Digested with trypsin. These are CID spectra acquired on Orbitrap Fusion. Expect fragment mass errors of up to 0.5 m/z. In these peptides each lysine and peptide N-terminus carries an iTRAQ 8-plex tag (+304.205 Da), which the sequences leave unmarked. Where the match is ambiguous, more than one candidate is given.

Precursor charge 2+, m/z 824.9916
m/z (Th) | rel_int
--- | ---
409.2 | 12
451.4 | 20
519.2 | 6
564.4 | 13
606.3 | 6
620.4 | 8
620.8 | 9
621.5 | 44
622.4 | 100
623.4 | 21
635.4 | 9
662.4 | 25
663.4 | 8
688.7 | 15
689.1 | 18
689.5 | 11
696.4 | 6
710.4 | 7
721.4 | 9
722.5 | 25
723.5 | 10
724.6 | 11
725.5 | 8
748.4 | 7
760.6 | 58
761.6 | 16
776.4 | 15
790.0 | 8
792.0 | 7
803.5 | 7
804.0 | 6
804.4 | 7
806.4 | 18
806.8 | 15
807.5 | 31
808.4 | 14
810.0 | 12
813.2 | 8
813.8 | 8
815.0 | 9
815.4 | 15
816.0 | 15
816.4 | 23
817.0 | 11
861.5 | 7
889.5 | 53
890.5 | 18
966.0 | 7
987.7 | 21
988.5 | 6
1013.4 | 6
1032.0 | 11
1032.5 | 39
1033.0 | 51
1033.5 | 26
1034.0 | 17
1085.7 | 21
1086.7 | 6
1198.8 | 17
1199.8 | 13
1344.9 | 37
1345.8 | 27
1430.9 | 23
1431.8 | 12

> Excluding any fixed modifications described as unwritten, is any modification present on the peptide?
The answer is no.

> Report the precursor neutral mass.
In daltons, 1647.969, from (m/z − 1.00728) × 2.

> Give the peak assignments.
760.6 -> y4+; 889.5 -> b6+; 662.4 -> b4+; 987.7 -> y6+; 1085.7 -> b8+; 451.4 -> y1+; 890.5 -> b6+ iso1; 1198.8 -> b9+; 761.6 -> y4+ iso1; 776.4 -> b5+; 816.0 -> precursor-H2O++; 564.4 -> y2+; 1199.8 -> b9+ iso1; 861.5 -> a6+; 748.4 -> a5+; 1086.7 -> b8+ iso1

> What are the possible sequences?
GGQDNIPVLK 0.99

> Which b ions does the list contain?
b4, b5, b6, b8 and b9.

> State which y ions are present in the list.
y1, y2, y4 and y6.

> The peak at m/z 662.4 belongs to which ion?
The ion observed at m/z 662.4 is b4+. It represents the first 4 residues (GGQD), charge 1+.

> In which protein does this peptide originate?
Sodium/potassium-transporting ATPase subunit alpha-3 (Atp1a3, Q6PIC6), residues 425 to 434.